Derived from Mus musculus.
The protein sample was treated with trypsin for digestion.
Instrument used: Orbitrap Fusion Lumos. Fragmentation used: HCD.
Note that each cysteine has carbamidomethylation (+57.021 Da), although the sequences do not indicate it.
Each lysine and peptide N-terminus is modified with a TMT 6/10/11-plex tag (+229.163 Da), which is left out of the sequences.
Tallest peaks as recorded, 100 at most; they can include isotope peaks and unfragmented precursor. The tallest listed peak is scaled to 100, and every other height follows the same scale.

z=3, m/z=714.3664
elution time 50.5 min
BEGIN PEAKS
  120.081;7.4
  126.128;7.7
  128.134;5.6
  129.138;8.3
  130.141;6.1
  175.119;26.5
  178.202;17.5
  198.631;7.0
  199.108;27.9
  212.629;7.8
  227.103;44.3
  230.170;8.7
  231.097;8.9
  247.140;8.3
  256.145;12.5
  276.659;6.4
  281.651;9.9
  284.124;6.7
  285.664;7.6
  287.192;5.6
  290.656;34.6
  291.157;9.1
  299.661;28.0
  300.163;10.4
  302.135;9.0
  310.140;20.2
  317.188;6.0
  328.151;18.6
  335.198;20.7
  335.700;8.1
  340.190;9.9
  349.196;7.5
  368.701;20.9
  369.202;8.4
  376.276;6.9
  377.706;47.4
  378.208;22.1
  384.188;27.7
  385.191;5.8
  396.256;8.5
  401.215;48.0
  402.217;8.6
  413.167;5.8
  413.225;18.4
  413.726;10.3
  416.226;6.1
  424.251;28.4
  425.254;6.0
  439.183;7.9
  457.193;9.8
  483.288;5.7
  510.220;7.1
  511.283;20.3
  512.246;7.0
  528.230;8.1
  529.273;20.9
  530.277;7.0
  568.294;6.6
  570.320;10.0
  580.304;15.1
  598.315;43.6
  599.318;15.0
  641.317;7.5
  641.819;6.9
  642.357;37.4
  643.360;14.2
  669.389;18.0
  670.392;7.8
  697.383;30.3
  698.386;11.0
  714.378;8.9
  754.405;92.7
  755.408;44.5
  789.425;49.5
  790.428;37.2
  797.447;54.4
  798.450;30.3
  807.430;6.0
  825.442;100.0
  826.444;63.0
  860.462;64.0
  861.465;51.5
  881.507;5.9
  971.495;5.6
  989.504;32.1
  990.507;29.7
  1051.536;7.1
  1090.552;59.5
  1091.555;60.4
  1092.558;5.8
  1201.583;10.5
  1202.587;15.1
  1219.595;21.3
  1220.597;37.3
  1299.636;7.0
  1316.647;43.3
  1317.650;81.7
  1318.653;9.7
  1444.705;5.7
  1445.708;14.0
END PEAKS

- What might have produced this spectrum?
  GHSSVGAPETEAFLQPER (almost certain, 99%)

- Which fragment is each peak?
  y1	175.119
y3	401.215
y4	529.273
y5	642.357
y6	789.425
y7	860.462
y8	989.504
y9	1090.552
y10	1219.595
y11	1316.647
y13	1444.705
b1	287.192
b2	424.251
b2^2+	212.629
b3	511.283
b3^2+	256.145
b4	598.315
b4^2+	299.661
b5	697.383
b5^2+	349.196
b6	754.405
b6^2+	377.706
b7	825.442
b7^2+	413.225
b9	1051.536
b11^2+	641.317
y3-NH3	384.188
y4-NH3	512.246
y8-H2O	971.495
y10-H2O	1201.583
b3-H2O^2+	247.140
b4-H2O	580.304
b4-H2O^2+	290.656
b5-H2O^2+	340.190
b6-H2O^2+	368.701
b7-H2O	807.430
a2	396.256
a3	483.288
a4	570.320
a5	669.389
a7	797.447
internal-PE-CO	199.108
internal-PE	227.103
internal-ET	231.097
internal-TEA-H2O	284.124
internal-TEA	302.135
internal-PET-H2O	310.140
internal-PET	328.151
internal-PETE	457.193
internal-PETEA	528.230
imm F	120.081
intact tag	230.170
reporter	126.128
reporter	128.134
reporter	129.138
reporter	130.141
b4-H2O^2+ 13C	291.157
b4^2+ 13C	300.163
b6-H2O^2+ 13C	369.202
b6^2+ 13C	378.208
y3-NH3 13C	385.191
y3 13C	402.217
b7^2+ 13C	413.726
b2 13C	425.254
y4 13C	530.277
b4 13C	599.318
b11^2+ 13C	641.819
y5 13C	643.360
a5 13C	670.392
b5 13C	698.386
b6 13C	755.408
y6 13C	790.428
a7 13C	798.450
b7 13C	826.444
y7 13C	861.465
y8 13C	990.507
y9 13C	1091.555
y9 13C2	1092.558
y10-H2O 13C	1202.587

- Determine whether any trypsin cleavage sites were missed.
  No missed cleavages.

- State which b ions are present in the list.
  b1, b2, b3, b4, b5, b6, b7, b9 and b11.